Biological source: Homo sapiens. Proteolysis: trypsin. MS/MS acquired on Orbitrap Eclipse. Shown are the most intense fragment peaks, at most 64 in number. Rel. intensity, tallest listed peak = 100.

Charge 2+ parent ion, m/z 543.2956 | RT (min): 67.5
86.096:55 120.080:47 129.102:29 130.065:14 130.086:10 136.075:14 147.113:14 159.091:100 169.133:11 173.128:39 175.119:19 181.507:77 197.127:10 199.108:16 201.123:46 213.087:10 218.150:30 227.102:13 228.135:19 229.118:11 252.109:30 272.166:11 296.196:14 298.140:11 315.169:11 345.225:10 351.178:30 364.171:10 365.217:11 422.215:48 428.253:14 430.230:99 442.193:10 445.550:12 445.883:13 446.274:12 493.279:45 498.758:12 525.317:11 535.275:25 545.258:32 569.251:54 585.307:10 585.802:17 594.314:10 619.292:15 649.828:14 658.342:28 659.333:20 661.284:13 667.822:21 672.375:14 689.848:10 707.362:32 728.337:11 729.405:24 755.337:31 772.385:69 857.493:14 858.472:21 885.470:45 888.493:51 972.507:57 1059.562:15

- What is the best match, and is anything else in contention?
  LSLNIDPDAK [0.99]

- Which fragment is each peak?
  immonium L/I (86.096); y1-18 (129.102); y1-17 (130.086); y1 (147.113); a2 (173.128); b2 (201.123); y2 (218.150); b3-18 (296.196); y3-18 (315.169); b4 (428.253); y4 (430.230); y5 (545.258); y6 (658.342); y7 (772.385); y8 (885.470); y9 (972.507)

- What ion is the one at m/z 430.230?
  The ion y4 accounts for m/z 430.230: the last 4 residues (PDAK), charge 1+.

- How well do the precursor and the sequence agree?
  Theory gives m/z 543.2955; the error is then +0.2 ppm.

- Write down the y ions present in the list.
  y1, y2, y4, y5, y6, y7, y8 and y9.